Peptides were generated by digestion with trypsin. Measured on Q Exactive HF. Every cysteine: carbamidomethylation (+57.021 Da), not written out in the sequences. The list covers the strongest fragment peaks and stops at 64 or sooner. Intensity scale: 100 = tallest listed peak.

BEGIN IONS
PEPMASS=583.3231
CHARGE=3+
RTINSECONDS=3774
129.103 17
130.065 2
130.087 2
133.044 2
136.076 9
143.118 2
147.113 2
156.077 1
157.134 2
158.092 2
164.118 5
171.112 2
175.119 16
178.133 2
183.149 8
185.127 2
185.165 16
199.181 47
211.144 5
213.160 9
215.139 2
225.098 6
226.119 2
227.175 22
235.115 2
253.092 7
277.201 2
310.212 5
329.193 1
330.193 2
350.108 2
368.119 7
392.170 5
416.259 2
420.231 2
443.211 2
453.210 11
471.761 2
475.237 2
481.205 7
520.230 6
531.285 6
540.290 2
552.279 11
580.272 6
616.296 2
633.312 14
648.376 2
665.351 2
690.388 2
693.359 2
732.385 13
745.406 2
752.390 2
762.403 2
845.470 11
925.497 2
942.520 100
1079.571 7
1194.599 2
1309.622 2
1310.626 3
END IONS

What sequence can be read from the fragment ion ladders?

The 3+ precursor at m/z 583.3231 corresponds to a neutral mass of 1746.947 Da.

The y ladder begins at 19.018 (water plus a proton) and is read from the C-terminus:
y1 175.119: +156.101 = R
y3 392.170: +217.051 = a gap that could be C(+57.02) + G
y4 520.230: +128.060 = Q
y5 633.312: +113.082 = L/I
y6 732.385: +99.073 = V
y7 845.470: +113.085 = L/I
y8 942.520: +97.050 = P
y9 1079.571: +137.051 = H
y10 1194.599: +115.028 = D
y11 1309.622: +115.023 = D
The last y ion falls 438.33 short of MH+, which corresponds to a gap, left open

These steps get as far as (438.33 Da)DDHPLVLQ(217.051 Da)R, leaving the gaps open. Read L as L or I.

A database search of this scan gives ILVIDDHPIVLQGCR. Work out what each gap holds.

ILVI accounts for the 438.33 gap (calc. 438.321).
GC[+57.0215] accounts for the 217.051 gap (calc. 217.052).
Whole peptide: calculated 1746.945 Da, measured 1746.947.

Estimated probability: 0.99
Fragment annotation: immonium C(cam) at 133.04; y1-NH3 at 158.09; y1 at 175.12; int PI-CO at 183.15; int LV-CO at 185.17; a2 at 199.18; int PI at 211.14; int LV at 213.16; int DH-CO at 225.10; b2 at 227.18; int DH at 253.09; int PIV at 310.21; int DDH at 368.12; y3 at 392.17; int VIDD at 443.21; y8++ at 471.76; int IDDH at 481.21; y4 at 520.23; y9++ at 540.29; y5-NH3 at 616.30; y5 at 633.31; y6 at 732.39; y13-H2O++ at 752.39; y7 at 845.47; y8-NH3 at 925.50; y8 at 942.52; y9 at 1079.57; y10 at 1194.60; y11 at 1309.62; y11 M+1 at 1310.63